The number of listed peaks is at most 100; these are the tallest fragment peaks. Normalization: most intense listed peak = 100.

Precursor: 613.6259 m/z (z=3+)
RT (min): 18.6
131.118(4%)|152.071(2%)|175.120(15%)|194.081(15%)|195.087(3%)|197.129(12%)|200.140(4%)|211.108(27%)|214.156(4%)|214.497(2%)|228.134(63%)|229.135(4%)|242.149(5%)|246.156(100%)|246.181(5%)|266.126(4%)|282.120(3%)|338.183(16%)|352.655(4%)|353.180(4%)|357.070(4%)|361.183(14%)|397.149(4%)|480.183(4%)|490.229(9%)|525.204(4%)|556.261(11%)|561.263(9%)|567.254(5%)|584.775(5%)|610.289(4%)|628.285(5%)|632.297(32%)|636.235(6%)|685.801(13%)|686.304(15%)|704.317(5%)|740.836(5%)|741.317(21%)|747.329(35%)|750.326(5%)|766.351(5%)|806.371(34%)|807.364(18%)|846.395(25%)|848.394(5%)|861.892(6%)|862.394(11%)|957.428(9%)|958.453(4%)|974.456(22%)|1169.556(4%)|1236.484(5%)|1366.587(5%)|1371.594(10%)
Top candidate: VQLQDSGHQVDAAEDAR
Chance of being right: 0.99
Modifications: none; Elemental formula: C74H119N25O30; Theoretical neutral mass: 1837.8555 Da; Mass error: +0.2 ppm; Explained intensity: 76%; Cleavages seen: 14 of 16; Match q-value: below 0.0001
Ions assigned: 175.120 (y_1) | 246.156 (y_2) | 361.183 (y_3) | 490.229 (y_4) | 561.263 (y_5) | 632.297 (y_6) | 747.329 (y_7) | 846.395 (y_8) | 974.456 (y_9) | 556.261 (y_10²⁺) | 584.775 (y_11²⁺) | 628.285 (y_12²⁺) | 685.801 (y_13²⁺) | 806.371 (y_15²⁺) | 228.134 (b_2) | 957.428 (y_9-NH3) | 741.317 (y_14-NH3²⁺) | 861.892 (y_16-NH3²⁺) | 211.108 (b_2-NH3) | 848.394 (b_8-NH3) | 200.140 (a_2) | 195.087 (internal GH) | 214.156 (internal QL-CO) | 242.149 (internal QL) | 266.126 (internal HQ) | 282.120 (internal SGH) | 397.149 (internal DSGH) | 686.304 (y_13²⁺ M+1) | 862.394 (y_16-NH3²⁺ M+1)

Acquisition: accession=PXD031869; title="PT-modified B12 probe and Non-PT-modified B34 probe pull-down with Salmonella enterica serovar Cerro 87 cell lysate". Sample source (organism): Salmonella enterica subsp. enterica serovar Cerro. The sample: strain: Cerro 87; material: cell lysate pull-down; medium: LB; treatment: PT-modified DNA probe B12 pull-down. The peptides come from proteins digested with trypsin. The mass spectrometer used for acquisition was Q Exactive.